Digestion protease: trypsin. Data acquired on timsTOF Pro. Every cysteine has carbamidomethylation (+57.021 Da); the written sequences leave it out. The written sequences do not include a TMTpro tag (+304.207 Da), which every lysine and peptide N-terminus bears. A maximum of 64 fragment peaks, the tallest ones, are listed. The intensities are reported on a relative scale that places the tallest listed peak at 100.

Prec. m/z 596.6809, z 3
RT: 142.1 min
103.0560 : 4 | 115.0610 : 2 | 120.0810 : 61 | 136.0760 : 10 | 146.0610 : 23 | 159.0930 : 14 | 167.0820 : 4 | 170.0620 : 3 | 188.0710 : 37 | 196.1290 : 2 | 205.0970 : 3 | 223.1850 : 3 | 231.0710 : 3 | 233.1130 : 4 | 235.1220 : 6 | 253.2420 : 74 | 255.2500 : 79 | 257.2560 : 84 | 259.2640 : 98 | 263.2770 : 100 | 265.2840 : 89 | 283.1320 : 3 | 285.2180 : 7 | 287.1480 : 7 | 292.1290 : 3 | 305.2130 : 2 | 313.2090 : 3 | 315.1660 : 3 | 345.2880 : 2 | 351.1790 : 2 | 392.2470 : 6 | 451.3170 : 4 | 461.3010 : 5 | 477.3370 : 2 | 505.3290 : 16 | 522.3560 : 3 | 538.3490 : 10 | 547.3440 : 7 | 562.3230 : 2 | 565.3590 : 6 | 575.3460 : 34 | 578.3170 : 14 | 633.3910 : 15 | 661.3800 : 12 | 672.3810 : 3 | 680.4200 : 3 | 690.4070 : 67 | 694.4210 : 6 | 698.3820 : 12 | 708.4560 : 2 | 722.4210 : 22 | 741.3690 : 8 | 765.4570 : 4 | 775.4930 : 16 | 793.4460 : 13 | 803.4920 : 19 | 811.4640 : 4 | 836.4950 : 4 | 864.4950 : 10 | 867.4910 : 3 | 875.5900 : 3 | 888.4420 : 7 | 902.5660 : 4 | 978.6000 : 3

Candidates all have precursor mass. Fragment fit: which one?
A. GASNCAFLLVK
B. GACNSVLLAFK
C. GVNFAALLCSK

Chosen: C (GVNFAALLCSK). Number of matched b and y ions: 1 for A, 1 for B and 9 for C.

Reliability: 0.99
Annotation: 451.3170 is y1, 538.3490 is y2, 698.3820 is y3, 811.4640 is y4, 461.3010 is b2, 575.3460 is b3, 722.4210 is b4, 793.4460 is b5, 864.4950 is b6, 547.3440 is a3, 694.4210 is a4, 765.4570 is a5, 836.4950 is a6, 120.0810 is immonium F, 305.2130 is cleaved tag